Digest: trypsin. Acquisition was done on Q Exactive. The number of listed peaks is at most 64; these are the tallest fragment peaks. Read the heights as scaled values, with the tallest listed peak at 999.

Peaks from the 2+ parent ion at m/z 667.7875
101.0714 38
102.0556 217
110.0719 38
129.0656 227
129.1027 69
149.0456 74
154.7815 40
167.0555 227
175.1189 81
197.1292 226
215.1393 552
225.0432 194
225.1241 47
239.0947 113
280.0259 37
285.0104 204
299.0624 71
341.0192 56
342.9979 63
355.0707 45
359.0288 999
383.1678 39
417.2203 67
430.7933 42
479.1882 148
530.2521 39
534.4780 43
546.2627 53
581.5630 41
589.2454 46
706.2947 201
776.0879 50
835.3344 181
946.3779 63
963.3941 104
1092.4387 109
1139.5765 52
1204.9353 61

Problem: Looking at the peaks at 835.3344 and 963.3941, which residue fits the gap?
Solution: The gap amounts to 128.0597; the matching residue is glutamine (Q) at residue mass 128.0586.

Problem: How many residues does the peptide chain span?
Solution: Residues: 10.

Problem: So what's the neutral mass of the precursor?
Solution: The value is 1333.560 Da, the product of (m/z − 1.00728) and 2.

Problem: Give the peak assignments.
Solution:
175.1189: y(1) +R
417.2203: y(3) +QN
546.2627: y(4) +E
706.2947: y(5) +C(cam)
835.3344: y(6) +E
963.3941: y(7) +Q
1092.4387: y(8) +E
225.1241: b(2)-H2O
102.0556: a(1)
215.1393: a(2)
101.0714: immonium Q

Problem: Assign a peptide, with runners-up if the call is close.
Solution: EIEQEC(cam)EQNR
Estimated confidence: 99%

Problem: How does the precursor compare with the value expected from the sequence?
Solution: The deviation from the calculated m/z of 667.7857 is +2.7 ppm.

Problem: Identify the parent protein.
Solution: Phosphoenolpyruvate-protein phosphotransferase (HMPREF9195_00301, A0AA87NU77, Treponema medium), residues 415 to 424.

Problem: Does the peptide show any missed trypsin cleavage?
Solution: None.

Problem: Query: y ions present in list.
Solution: y1, y3, y4, y5, y6, y7 and y8.